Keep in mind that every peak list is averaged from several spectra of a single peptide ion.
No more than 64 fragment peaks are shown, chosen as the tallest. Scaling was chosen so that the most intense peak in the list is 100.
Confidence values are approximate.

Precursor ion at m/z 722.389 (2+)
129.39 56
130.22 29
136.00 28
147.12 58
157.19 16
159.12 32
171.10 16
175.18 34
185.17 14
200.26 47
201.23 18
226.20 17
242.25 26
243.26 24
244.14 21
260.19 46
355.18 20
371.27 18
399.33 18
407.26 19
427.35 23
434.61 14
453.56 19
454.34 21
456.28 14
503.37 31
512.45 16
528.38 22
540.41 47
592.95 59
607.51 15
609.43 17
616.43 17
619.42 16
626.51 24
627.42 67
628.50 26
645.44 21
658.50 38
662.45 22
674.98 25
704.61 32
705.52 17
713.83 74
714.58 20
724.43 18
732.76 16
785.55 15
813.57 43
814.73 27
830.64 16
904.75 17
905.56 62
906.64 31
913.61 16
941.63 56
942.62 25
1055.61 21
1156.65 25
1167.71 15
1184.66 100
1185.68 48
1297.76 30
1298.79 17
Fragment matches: 147.12 = y1 +K, 260.19 = y2 +L, 503.37 = y4 +NE, 427.35 = b4, 540.41 = b5 +L, 627.42 = b6 +S, 813.57 = b7 +W, 407.26 = b7 2+, 941.63 = b8 +Q, 1055.61 = b9 +N, 528.38 = b9 2+, 1184.66 = b10 +E, 592.95 = b10 2+, 1297.76 = b11 +L, 242.25 = y2-H2O, 371.27 = y3-H2O, 609.43 = b6-H2O, 1167.71 = b10-NH3, 399.33 = a4, 512.45 = a5, 785.55 = a7, 913.61 = a8, 1156.65 = a10, 713.83 = precursor-H2O 2+, 159.12 = immonium W, 628.50 = b6 isotope, 814.73 = b7 isotope, 942.62 = b8 isotope, 1185.68 = b10 isotope, 1298.79 = b11 isotope
Candidate sequences:
1) RQAALSWQNELK [99%]
Chemical formula: C63H102N20O19
Monoisotopic mass: 1442.7630 Da

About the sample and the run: Organism of origin: Zea mays. MS2 fragmentation method: HCD. Low-resolution MS/MS; allow 0.5 m/z on fragment masses.